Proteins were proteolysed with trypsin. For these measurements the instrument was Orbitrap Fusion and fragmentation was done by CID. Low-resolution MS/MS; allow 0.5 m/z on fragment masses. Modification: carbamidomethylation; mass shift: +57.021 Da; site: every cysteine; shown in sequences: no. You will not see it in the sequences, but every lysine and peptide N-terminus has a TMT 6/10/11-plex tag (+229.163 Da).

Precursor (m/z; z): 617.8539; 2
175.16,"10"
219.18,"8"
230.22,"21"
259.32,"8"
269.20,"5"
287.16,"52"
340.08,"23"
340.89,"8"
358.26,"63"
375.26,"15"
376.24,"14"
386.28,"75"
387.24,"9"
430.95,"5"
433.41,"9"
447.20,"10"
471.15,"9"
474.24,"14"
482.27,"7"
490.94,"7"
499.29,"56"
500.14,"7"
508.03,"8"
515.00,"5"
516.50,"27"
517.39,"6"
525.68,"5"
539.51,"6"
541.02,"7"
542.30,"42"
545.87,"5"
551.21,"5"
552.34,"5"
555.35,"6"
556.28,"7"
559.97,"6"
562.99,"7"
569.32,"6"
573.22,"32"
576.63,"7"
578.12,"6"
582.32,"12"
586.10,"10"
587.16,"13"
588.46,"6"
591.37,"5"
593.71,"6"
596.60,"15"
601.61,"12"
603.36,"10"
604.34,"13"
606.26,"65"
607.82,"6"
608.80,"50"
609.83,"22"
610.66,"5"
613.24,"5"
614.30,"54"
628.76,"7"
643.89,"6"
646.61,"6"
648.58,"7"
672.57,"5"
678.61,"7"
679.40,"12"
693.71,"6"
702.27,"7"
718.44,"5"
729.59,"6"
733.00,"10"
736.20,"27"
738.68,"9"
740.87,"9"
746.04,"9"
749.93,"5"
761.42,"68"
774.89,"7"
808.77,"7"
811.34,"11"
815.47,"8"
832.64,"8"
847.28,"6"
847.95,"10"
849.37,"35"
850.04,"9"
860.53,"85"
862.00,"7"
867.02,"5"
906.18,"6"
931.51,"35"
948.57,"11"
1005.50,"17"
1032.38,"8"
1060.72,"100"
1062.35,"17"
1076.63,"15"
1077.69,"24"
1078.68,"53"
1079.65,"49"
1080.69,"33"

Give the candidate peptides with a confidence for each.
* GVLDFVAER	0.99

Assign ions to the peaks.
175.16 y1, 287.16 b1, 358.26 a2, 375.26 y3, 386.28 b2, 387.24 b2 M+1, 474.24 y4, 499.29 b3, 500.14 b3 M+1, 608.80 precursor-H2O²⁺, 614.30 b4, 736.20 y6, 761.42 b5, 849.37 y7, 860.53 b6, 931.51 b7, 948.57 y8

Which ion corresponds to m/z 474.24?
m/z 474.24 represents y4, namely the last 4 residues (VAER), charge 1+.

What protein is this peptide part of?
Uncharacterized protein (PAPYR_7484, A0ABQ8UD26), residues 218 to 226; the same sequence is also encoded elsewhere (other genes: 2).

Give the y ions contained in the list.
y1, y3, y4, y6, y7 and y8.

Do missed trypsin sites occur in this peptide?
No missed sites.